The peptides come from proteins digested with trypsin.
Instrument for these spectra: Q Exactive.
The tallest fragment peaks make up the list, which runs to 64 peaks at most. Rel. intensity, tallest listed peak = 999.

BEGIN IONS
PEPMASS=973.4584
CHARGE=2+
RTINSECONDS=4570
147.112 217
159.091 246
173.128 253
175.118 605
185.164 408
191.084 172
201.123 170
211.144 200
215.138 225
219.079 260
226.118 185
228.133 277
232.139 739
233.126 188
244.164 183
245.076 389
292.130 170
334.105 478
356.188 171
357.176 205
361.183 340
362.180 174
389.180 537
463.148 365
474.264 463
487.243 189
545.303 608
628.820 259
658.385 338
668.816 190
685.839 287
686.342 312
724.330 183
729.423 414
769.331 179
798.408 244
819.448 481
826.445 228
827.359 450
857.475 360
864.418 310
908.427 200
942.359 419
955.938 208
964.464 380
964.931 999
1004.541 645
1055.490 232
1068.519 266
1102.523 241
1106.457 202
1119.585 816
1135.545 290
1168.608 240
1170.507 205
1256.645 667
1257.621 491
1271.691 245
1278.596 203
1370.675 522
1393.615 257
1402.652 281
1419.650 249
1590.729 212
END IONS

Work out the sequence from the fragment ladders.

Precursor neutral mass is 1944.902 Da (m/z 973.4584, charge state 2+).

y ladder, read from the C-terminal end, beginning with water plus a proton (19.018):
y1 175.118: +156.100 = R
y2 232.139: +57.021 = G
y3 361.183: +129.044 = E
y4 474.264: +113.081 = L/I
y5 545.303: +71.039 = A
y6 658.385: +113.082 = L/I
y7 729.423: +71.038 = A
y8 857.475: +128.052 = Q
y9 1004.541: +147.066 = F
y10 1119.585: +115.044 = D
y11 1256.645: +137.060 = H
y12 1370.675: +114.030 = N
Intact peptide (MH+) less the final y ion: 575.23 = a gap, not read here

b ions, from the N-terminus, starting at a proton (1.007):
b2 219.079: +218.072 = a gap that could be A + M(+15.99), or M + S
b3 334.105: +115.026 = D
b4 463.148: +129.043 = E
b 942.359: +479.211 = a gap, not read here

The complement of y 1370.675 lies 113.09 from b 463.148: L/I

That gives [218.072 Da]DELNHDFQALALEGR; these steps do not settle the rest. Leu and Ile weigh the same, so both are written L.

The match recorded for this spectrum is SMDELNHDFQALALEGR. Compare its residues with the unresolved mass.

SM accounts for the 218.072 gap (calc. 218.073).
The whole peptide comes to 1944.900 Da, against 1944.902 measured.

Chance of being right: 99%
Labelled peaks:
| m/z | ion |
|---|---|
| 175.118 | y1 |
| 191.084 | a2 |
| 219.079 | b2 |
| 228.133 | int. LN |
| 232.139 | y2 |
| 245.076 | int. DE |
| 334.105 | b3 |
| 357.176 | int. ELN |
| 361.183 | y3 |
| 463.148 | b4 |
| 474.264 | y4 |
| 545.303 | y5 |
| 628.820 | y11²⁺ |
| 658.385 | y6 |
| 685.839 | y12²⁺ |
| 686.342 | y12²⁺ isotope |
| 729.423 | y7 |
| 857.475 | y8 |
| 864.418 | y15²⁺ |
| 942.359 | b8 |
| 964.931 | prec-NH3²⁺ |
| 1004.541 | y9 |
| 1119.585 | y10 |
| 1256.645 | y11 |
| 1370.675 | y12 |